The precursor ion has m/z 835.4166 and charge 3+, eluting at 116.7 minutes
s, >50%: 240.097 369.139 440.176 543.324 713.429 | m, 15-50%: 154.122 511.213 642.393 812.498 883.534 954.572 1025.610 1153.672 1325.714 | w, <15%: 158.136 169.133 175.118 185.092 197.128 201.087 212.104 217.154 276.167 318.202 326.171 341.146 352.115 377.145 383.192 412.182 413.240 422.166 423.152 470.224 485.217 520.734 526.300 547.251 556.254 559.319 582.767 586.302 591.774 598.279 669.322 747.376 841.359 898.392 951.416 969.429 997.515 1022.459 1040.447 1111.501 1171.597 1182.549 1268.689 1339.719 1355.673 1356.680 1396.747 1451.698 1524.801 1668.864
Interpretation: (pyro)-QQEAAPVEGSGAAGDGAAAAVAVPAVTR
Confidence: high
Modifications: cyclisation to pyroglutamate on the N-terminus
Chemical formula: C105H170N32O39
Theoretical neutral mass: 2503.2303 Da
Bond coverage: 19 of 27
Protein match: Uncharacterized protein (CHLRE_10g432750v5, A0A2K3D9Z6)
Residues whose order the peaks leave open: Q1-Q2, P6-E8, G9-S10, G11-A12, G16-A17, P24-V26
Peak annotations:
mz,ion
440.18,b4
369.14,b3
543.32,y5
713.43,y7
240.10,b2
883.53,y9
812.50,y8
642.39,y6
954.57,y10
1325.71,y15
511.21,b5
1025.61,y11
1153.67,y13
326.17,internal PVE
1396.75,y16
997.52,y23^2
169.13,internal PV-CO
201.09,internal EA
175.12,y1
197.13,internal PV
422.17,b4-H2O
423.15,b4-NH3
383.19,internal PVEG
1268.69,y14
352.12,b3-NH3
341.15,a3
526.30,y5-NH3
212.10,a2
1668.86,y20
470.22,internal PVEGS
1524.80,y18
412.18,a4
276.17,y2

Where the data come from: The biological source of the sample is Chlamydomonas reinhardtii. The sample: material: cells; extract: N-terminal peptides enriched by strong cation exchange; mix: wild type (light label) and metacaspase mutant (heavy label). Proteolytic enzyme: trypsin. Recorded with HCD fragmentation (instrument: Q Exactive HF).